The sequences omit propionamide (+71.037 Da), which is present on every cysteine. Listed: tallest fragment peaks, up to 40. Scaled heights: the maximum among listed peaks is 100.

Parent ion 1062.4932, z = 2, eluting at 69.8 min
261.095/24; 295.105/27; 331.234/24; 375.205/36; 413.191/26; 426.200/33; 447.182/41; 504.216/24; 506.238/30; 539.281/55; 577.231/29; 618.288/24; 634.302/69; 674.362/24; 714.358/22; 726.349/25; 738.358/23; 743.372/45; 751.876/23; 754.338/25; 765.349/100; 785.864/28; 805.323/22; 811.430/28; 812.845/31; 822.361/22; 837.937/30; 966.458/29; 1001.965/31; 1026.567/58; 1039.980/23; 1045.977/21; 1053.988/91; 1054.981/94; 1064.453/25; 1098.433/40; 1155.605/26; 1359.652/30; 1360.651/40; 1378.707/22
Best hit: NLFMQMGM(+15.99)EPNENAAVIAK
Chance of being right: 90%
Other possibilities: none found
Modified residues: oxidation on M8
Chemical formula: C90H146N24O29S3
Monoisotopic mass: 2122.9850 Da
Precursor error: -6.2 ppm
Bonds covered: 8 of 18
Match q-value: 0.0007
Order not shown by the fragments: N1-F3, P10-V16, I17-K19
Fragment matches: 331.234 [y3], 1026.567 [y10], 1155.605 [y11], 1359.652 [y13], 375.205 [b3], 506.238 [b4], 634.302 [b5], 765.349 [b6], 822.361 [b7], 1098.433 [b9], 805.323 [b7-NH3], 1053.988 [precursor-NH3²⁺], 1360.651 [y13 13C]

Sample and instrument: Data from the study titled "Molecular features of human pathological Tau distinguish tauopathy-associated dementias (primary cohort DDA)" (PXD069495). Species sampled: Homo sapiens. Recorded for this sample: material: cerebral cortex; clinical group: chronic traumatic encephalopathy; extract: sarkosyl-insoluble fraction. Proteins were digested with trypsin. Mass spectrometer: timsTOF Pro.